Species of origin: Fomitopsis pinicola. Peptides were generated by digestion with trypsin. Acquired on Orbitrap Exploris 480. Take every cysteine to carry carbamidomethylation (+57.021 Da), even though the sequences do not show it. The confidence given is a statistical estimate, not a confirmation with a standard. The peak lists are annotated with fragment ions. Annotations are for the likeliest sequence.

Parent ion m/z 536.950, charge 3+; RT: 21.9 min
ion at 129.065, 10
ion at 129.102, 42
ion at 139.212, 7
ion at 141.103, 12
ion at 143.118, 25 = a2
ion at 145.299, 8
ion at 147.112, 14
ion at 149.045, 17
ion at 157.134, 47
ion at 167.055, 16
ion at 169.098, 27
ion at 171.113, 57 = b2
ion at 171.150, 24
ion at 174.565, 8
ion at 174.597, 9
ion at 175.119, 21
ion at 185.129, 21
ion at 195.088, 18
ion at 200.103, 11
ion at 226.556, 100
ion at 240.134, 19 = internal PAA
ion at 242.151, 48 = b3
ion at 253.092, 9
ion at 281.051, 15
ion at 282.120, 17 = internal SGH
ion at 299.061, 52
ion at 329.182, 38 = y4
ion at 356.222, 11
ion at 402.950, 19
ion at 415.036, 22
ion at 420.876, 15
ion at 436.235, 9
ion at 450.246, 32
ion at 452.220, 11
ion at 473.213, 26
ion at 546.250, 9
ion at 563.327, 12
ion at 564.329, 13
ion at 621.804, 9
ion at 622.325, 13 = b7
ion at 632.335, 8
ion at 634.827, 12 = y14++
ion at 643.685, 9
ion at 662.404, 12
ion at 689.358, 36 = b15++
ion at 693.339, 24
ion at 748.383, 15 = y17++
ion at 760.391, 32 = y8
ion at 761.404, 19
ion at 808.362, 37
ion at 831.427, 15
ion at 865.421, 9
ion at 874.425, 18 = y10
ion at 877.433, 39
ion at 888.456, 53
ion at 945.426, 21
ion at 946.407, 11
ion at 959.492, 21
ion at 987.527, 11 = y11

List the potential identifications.
LGAVSGHLGGESSKPAAA, probability 0.99